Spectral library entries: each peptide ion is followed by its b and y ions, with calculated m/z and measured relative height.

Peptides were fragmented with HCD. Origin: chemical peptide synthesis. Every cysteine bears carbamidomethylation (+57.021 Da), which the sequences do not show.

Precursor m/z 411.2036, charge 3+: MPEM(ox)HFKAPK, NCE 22
147.113	1	y1
229.101	1	b2
244.166	3	y2
295.687	1	y5^2
315.203	2	y3
321.622	1	b5^2
358.143	1	b3
364.216	1	y6^2
437.734	2	y7^2
443.298	1	y4
459.204	1	b7^2
494.723	1	b8^2
502.255	6	y8^2
543.249	1	b9^2
550.781	100	y9^2
590.366	1	y5
642.237	1	b5
727.425	1	y6
874.460	1	y7
988.438	1	b8

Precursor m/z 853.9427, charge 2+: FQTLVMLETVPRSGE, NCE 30
148.060	2	y1
276.134	62	b2
377.182	37	b3
448.215	4	y4
490.266	11	b4
545.268	93	y5
589.334	9	b5
644.336	23	y6
716.379	1	y13^2
720.375	4	b6
745.384	45	y7
833.459	2	b7
874.427	57	y8
962.502	1	b8
987.511	53	y9
1063.549	1	b9
1118.551	100	y10
1217.620	52	y11
1330.703	17	y12
1431.751	35	y13

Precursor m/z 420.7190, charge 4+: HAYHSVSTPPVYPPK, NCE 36
147.113	20	y1
171.113	7	y3^2
209.103	7	b2
244.166	65	y2
255.116	13	b4^2
298.632	47	b5^2
341.218	100	y3
348.167	37	b6^2
372.167	6	b3
391.683	24	b7^2
442.206	16	b8^2
504.282	18	y4
509.226	10	b4
596.258	11	b5
695.326	6	b6
700.403	6	y6
782.358	3	b7

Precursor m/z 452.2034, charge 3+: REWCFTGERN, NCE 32
133.061	9	y1
286.151	26	b2
288.640	5	y5^2
289.162	12	y2
418.204	11	y3
440.692	6	b6^2
472.230	25	b3
475.226	100	y4
576.274	83	y5
632.261	72	b4
723.342	27	y6
779.329	17	b5

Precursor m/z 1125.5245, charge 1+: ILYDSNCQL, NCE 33
227.175	100	b2
260.160	21	y2
420.191	41	y3
505.266	27	b4
534.234	12	y4
706.341	12	b6
866.371	22	b7

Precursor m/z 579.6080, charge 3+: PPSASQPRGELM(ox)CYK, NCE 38
147.113	100	y1
195.113	24	b2
282.145	7	b3
310.176	94	y2
353.182	6	b4
440.214	8	b5
470.207	51	y3
504.249	45	b10^2
560.791	43	b11^2
634.309	32	b12^2
649.305	6	y10^2
692.821	7	y11^2
728.340	30	y12^2
771.856	82	y13^2
820.382	47	y14^2
1169.544	28	y9

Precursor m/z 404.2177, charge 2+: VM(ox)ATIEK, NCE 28
147.113	19	y1
247.111	25	b2
276.155	17	y2
318.148	5	b3
354.683	8	y6^2
389.239	10	y3
419.196	4	b4
490.287	14	y4
532.280	2	b5
561.324	100	y5
661.323	1	b6
708.360	70	y6